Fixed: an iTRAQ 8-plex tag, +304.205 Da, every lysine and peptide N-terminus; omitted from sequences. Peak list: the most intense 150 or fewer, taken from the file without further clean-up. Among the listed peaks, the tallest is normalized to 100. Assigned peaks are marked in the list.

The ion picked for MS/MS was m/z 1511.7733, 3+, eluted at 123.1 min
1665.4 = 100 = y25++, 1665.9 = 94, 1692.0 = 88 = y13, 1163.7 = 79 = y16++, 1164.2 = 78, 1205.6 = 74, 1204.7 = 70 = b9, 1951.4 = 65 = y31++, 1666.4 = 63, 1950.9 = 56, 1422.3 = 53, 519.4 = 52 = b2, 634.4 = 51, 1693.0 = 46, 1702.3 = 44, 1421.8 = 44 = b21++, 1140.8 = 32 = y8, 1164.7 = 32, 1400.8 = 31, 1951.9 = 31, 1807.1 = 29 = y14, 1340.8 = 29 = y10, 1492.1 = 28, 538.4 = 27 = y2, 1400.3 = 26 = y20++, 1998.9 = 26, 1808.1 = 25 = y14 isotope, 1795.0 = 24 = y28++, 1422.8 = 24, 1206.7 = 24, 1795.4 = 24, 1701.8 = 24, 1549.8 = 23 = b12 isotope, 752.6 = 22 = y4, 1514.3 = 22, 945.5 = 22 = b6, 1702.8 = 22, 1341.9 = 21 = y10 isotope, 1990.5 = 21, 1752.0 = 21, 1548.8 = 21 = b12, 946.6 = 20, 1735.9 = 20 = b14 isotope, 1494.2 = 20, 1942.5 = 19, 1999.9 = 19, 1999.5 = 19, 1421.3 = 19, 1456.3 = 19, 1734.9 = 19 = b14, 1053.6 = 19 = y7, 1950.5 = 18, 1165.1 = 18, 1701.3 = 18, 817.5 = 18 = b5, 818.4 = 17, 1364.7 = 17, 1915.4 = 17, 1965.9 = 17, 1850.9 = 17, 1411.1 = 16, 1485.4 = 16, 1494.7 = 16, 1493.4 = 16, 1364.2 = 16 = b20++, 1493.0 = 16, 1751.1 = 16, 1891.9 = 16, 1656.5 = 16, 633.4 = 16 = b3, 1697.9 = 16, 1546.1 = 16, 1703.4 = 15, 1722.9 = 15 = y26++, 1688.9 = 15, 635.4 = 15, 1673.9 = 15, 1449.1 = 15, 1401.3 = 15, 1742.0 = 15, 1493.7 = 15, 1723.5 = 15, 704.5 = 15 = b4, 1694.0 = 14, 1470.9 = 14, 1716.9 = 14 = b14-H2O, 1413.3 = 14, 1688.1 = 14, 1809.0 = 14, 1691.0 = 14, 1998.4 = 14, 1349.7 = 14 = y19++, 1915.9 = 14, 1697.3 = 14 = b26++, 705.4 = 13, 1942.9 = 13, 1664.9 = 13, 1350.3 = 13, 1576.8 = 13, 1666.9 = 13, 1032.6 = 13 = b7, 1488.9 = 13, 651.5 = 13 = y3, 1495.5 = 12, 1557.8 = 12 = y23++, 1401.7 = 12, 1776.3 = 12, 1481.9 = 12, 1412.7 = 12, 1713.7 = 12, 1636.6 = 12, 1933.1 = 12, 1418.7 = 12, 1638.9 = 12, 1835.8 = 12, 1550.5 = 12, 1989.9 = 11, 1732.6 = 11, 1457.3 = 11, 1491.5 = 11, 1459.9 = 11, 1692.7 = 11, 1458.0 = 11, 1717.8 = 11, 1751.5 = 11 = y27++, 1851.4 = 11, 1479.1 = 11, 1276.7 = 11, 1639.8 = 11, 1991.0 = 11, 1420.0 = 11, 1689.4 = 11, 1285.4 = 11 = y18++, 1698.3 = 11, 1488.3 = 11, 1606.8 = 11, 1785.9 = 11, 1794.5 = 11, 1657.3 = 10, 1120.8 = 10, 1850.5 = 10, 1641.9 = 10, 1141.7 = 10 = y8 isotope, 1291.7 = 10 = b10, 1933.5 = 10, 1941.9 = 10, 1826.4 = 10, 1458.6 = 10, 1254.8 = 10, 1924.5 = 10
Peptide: VDNALQSGN[+0.9840]SQESVTEQDSKDSTYSLSSTLTLSK, probability 80%; or VDNALQSGNSQ[+0.9840]ESVTEQDSKDSTYSLSSTLTLSK, probability 10%
Too few site-determining ions to place the modification firmly.
Observed mass: 4532.298 Da

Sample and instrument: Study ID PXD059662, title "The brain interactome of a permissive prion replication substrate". Source species: Mus musculus. The enzyme used for digestion was trypsin. Instrument used: Orbitrap Fusion. Fragmentation used: CID. Fragment masses are of low resolution, good to about 0.5 m/z.